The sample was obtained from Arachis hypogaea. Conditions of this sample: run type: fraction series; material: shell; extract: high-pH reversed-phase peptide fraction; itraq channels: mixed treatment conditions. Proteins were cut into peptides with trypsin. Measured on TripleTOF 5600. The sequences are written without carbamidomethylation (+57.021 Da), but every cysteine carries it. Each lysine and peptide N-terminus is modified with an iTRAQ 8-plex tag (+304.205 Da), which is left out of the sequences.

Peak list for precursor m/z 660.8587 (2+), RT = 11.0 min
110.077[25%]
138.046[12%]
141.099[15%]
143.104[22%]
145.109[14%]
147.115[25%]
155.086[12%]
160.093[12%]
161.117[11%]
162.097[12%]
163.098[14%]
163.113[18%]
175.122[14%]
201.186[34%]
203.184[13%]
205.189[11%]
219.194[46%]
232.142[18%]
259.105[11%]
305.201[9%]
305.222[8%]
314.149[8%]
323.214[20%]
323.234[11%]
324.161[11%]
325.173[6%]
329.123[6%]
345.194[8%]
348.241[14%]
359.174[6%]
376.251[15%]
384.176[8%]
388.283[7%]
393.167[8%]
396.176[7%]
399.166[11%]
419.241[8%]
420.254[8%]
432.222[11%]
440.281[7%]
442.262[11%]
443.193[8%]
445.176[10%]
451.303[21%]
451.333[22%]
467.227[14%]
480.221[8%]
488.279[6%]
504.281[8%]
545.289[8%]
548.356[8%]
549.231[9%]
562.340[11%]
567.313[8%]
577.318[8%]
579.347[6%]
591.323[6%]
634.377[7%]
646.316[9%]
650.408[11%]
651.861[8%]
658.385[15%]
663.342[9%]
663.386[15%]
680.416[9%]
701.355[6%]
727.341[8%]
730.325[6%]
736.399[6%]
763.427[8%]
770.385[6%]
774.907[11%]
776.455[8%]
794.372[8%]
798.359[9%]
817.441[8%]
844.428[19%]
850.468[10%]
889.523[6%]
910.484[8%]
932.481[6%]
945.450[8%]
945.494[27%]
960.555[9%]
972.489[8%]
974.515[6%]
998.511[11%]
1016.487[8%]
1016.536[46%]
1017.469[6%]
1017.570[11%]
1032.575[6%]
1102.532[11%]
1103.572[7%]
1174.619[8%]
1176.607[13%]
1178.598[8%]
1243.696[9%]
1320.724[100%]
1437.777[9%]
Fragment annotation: 232.142 -> y2 +GR | 432.222 -> y4 +AE | 658.385 -> y6 +LI | 945.494 -> y9 +TGE | 376.251 -> b1 +A | 776.455 -> b5 | 889.523 -> b6 +I | 960.555 -> b7 +A | 651.861 -> precursor-H2O^2
Hits:
1. ATGELIAEGR, 0.90
PTMs: only the fixed ones; Elemental formula: C49[13C]7H97N16[15N]O19; Theoretical neutral mass: 1319.7352 Da; Neutral mass: 1319.703 Da; Stretches of unproven order: T2-E4, G9-R10